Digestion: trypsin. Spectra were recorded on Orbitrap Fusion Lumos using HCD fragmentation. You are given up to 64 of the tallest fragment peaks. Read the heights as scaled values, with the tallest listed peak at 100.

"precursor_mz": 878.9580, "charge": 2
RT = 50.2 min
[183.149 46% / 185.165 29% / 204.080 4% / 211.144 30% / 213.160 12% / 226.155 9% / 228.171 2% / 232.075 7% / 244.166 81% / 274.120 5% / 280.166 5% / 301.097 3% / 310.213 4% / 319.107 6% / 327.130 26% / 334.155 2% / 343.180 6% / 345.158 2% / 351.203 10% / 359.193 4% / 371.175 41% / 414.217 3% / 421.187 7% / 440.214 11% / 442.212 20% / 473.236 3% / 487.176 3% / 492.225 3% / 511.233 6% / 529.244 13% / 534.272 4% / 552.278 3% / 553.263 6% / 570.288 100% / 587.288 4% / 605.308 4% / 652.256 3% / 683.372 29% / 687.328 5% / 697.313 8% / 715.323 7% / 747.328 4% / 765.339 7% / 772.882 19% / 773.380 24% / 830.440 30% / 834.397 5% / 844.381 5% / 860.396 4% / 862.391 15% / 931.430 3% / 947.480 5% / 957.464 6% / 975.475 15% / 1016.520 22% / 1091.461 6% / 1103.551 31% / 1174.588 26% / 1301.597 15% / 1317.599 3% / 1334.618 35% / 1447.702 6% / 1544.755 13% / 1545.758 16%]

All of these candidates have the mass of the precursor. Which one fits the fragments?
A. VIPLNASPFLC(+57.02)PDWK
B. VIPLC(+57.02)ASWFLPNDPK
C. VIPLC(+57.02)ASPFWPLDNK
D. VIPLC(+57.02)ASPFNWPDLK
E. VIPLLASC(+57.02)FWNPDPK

Option B, VIPLC(+57.02)ASWFLPNDPK. Number of matched b and y ions: 6 for A, 16 for B, 10 for C, 10 for D and 9 for E.

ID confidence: confident
Fragment ions:
y5: 570.288
y2: 244.166
internal IP-CO: 183.149
internal PLC(+57.02): 371.175
y11: 1334.618
y9: 1103.551
y7: 830.440
internal IP: 211.144
a2: 185.165
y6: 683.372
y10: 1174.588
internal PND: 327.130
y13++ 13C: 773.380
y8: 1016.520
internal PLC(+57.02)A: 442.212
y13++: 772.882
y13 13C: 1545.758
internal PLC(+57.02)AS: 529.244
y13: 1544.755
b2: 213.160
internal LPND: 440.214
y2-H2O: 226.155
internal PLC(+57.02)ASW: 715.323
internal C(+57.02)A: 232.075
internal SWF: 421.187
y12: 1447.702
y5-NH3: 553.263
internal C(+57.02)AS: 319.107
internal LC(+57.02): 274.120
b3: 310.213
y3: 359.193
internal C(+57.02)A-CO: 204.080
internal SWFL: 534.272
internal ASWF: 492.225
internal C(+57.02)AS-H2O: 301.097
y9++: 552.278
y4: 473.236
y11-NH3: 1317.599
internal WF: 334.155
internal LC(+57.02)A: 345.158